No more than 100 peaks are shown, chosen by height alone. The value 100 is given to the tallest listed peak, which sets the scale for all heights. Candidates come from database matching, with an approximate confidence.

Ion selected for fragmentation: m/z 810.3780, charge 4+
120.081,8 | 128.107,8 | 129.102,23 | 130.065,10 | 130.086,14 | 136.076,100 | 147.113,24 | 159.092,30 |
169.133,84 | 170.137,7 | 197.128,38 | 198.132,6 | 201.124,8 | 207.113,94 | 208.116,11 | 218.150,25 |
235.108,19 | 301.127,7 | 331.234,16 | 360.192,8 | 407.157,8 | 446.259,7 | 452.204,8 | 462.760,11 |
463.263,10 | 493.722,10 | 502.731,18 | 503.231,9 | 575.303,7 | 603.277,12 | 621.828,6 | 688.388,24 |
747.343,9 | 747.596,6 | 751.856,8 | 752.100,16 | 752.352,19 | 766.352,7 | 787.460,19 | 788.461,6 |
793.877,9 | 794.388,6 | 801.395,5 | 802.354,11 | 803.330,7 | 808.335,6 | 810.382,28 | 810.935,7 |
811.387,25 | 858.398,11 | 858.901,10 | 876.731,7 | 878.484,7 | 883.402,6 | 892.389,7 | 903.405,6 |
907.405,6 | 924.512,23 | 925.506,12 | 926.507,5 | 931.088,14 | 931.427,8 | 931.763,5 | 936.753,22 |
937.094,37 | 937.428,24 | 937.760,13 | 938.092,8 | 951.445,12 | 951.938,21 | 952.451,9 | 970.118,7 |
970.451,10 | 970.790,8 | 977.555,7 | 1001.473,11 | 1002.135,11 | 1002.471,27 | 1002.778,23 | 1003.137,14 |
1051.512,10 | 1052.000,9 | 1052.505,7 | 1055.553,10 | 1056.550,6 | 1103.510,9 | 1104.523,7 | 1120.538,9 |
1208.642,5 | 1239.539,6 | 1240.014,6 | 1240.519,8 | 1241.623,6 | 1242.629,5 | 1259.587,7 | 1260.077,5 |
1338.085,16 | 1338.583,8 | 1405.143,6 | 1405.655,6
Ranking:
- AYPVYQDYHTVWESEEWMHVLEDIAK (high)
PTMs: none
Formula: C150H208N34O45S
Monoisotopic mass: 3237.4754 Da
Precursor mass error: +2.3 ppm
Protein: COMM domain-containing protein 8 (COMMD8, Q9NX08)
Residues: 35-60
Precursor neutral mass: 3237.483 Da
Explained peaks: 129.102 [y1-H2O]; 130.086 [y1-NH3]; 136.076 [Y immonium]; 147.113 [y1]; 159.092 [W immonium]; 169.133 [internal PV-CO]; 170.137 [internal PV-CO iso1]; 197.128 [internal PV]; 198.132 [internal PV iso1]; 201.124 [y2-NH3]; 207.113 [a2]; 208.116 [a2 iso1]; 218.150 [y2]; 235.108 [b2]; 301.127 [internal YH]; 331.234 [y3]; 360.192 [internal YPV]; 407.157 [internal YQD]; 446.259 [y4]; 462.760 [y8++]; 463.263 [y8++ iso1]; 575.303 [y5]; 603.277 [internal PVYQD]; 688.388 [y6]; 787.460 [y7]; 788.461 [y7 iso1]; 793.877 [y13++]; 858.398 [y14++]; 858.901 [y14++ iso1]; 924.512 [y8]; 936.753 [y22+++]; 937.094 [y22+++ iso1]; 937.428 [y22+++ iso2]; 937.760 [y22+++ iso3]; 951.445 [y15++]; 951.938 [y15++ iso1]; 1002.135 [y24+++]; 1002.471 [y24+++ iso1]; 1051.512 [y17++]; 1055.553 [y9]; 1056.550 [y9 iso1]; 1241.623 [y10]; 1242.629 [y10 iso1]

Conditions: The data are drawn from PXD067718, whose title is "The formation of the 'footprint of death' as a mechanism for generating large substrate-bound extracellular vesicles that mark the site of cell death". The sample derives from Homo sapiens. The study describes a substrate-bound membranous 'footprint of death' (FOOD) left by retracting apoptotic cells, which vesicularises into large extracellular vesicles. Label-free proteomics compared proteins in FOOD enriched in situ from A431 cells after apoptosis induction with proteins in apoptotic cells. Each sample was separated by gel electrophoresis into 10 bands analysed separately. Conditions of this sample: strain: A431; treatment: BH3-mimetic cocktail (ABT-737 plus S63845); dose: 2.5 µM ABT-737, 0.5 µM S63845. Enzyme used for proteolysis: trypsin. Acquisition: HCD on Orbitrap Eclipse.